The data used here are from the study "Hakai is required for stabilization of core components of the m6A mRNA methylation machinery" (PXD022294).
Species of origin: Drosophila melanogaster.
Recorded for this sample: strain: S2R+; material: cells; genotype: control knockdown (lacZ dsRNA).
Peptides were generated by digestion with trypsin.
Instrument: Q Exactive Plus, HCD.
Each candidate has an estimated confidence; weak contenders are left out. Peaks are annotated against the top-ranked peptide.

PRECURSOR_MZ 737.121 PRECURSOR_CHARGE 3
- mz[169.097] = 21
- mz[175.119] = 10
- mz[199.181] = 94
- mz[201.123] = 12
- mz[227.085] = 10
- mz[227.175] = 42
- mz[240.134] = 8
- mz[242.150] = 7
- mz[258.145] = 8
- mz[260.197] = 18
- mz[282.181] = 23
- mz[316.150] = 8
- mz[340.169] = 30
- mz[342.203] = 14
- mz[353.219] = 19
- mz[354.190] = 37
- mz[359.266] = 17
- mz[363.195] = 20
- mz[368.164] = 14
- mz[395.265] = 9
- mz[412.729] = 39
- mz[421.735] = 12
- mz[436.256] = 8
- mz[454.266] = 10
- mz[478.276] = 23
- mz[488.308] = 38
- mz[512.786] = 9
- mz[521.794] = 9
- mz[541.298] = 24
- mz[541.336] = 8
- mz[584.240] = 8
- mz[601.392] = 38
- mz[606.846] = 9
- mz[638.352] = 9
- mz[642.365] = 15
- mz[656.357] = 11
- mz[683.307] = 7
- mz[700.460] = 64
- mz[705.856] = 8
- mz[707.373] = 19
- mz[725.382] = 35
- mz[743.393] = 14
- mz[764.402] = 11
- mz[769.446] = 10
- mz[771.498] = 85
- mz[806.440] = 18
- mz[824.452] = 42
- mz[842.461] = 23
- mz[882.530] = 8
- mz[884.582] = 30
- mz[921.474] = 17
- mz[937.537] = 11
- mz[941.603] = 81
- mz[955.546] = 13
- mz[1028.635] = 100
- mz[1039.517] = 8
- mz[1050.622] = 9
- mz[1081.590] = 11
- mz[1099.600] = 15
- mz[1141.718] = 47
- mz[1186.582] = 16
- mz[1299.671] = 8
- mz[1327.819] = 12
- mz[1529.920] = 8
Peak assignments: PA internal = 169.097 | a2+ = 199.181 | LS internal = 201.123 | b2+ = 227.175 | LSG-H2O internal = 240.134 | GLA internal = 242.150 | LSG internal = 258.145 | y2+ = 260.197 | IPA internal = 282.181 | VLE internal = 342.203 | PAIA internal = 353.219 | y3+ = 359.266 | b4+ = 395.265 | PAIAT internal = 454.266 | y4+ = 488.308 | y5+ = 601.392 | y6+ = 700.460 | y7+ = 771.498 | b9+ = 882.530 | y8+ = 884.582 | y9+ = 941.603 | y10+ = 1028.635 | b11-H2O+ = 1050.622 | y11+ = 1141.718 | y13+ = 1327.819 | y15+ = 1529.920
First choice: IIPAIATTTSVLSGLAVLEVIK, probability 0.99
Modified residues: none | Elemental formula: C102H181N23O30 | Intensity explained: 58% | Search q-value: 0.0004 | Protein: E1 ubiquitin-activating enzyme (Uba1, Q8T0L3)